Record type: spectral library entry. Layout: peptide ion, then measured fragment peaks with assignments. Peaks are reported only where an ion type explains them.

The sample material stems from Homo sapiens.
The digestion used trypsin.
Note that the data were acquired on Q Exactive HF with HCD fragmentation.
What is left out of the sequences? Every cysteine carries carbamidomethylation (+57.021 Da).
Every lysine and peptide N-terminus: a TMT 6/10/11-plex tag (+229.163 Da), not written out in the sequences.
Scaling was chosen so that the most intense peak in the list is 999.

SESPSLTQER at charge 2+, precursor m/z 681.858
<112.087, 151> R-NH3 immonium
<158.092, 250> y1-NH3
<175.119, 970> y1
<230.170, 999> whole tag
<317.201, 202> b1
<418.249, 258> a2
<446.244, 440> b2
<505.281, 155> a3
<533.277, 407> b3
<689.367, 168> a5
<699.351, 216> b5-H2O
<717.362, 631> b5
<802.453, 262> a6
<830.444, 539> b6
<917.467, 390> y8
Estimated probability: 99%

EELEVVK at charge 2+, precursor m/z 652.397
<230.170, 999> whole tag
<331.217, 116> a1
<359.212, 191> b1
<376.276, 609> y1
<460.260, 111> a2
<475.344, 185> y2
<488.255, 329> b2
<573.346, 61> a3
<574.413, 118> y3
<601.339, 150> b3
<702.387, 86> a4
<703.455, 96> y4
<730.382, 505> b4
<801.455, 49> a5
<816.539, 63> y5
<829.450, 250> b5
<928.519, 150> b6
<945.583, 38> y6
Estimated probability: 99%

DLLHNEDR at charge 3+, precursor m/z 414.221
<110.072, 999> H immonium
<112.087, 81> R-NH3 immonium
<158.092, 105> y1-NH3
<175.119, 448> y1
<216.098, 22> int. NE-CO
<230.170, 315> whole tag
<244.093, 26> int. NE
<252.109, 34> int. HN
<273.119, 46> y2-NH3
<290.146, 122> y2
<317.202, 21> a1
<335.649, 35> y5++
<345.196, 476> b1
<419.188, 52> y3
<430.286, 188> a2
<458.281, 363> b2
<516.204, 75> y4-NH3
<533.231, 197> y4
<543.371, 75> a3
<571.366, 192> b3
<670.290, 63> y5
Estimated probability: 99%

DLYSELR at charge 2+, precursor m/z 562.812
<112.087, 121> R-NH3 immonium
<136.076, 418> Y immonium
<157.108, 36> y1-H2O
<158.092, 373> y1-NH3
<175.119, 962> y1
<199.071, 32> int. SE-H2O
<217.082, 99> int. SE
<230.170, 360> whole tag
<249.160, 71> int. LY-CO
<271.176, 232> y2-NH3
<277.155, 44> int. LY
<288.203, 999> y2
<345.196, 480> b1
<362.134, 52> int. YSE-H2O
<380.145, 38> int. YSE
<417.246, 41> y3
<430.286, 142> a2
<458.281, 454> b2
<487.251, 49> y4-NH3
<504.278, 61> y4
<593.350, 138> a3
<621.345, 474> b3
<650.314, 33> y5-NH3
<667.341, 101> y5
<680.382, 121> a4
<690.366, 255> b4-H2O
<708.377, 449> b4
<762.414, 46> y6-H2O
<780.425, 597> y6
<809.425, 249> a5
<819.409, 116> b5-H2O
<837.420, 371> b5
Estimated probability: 99%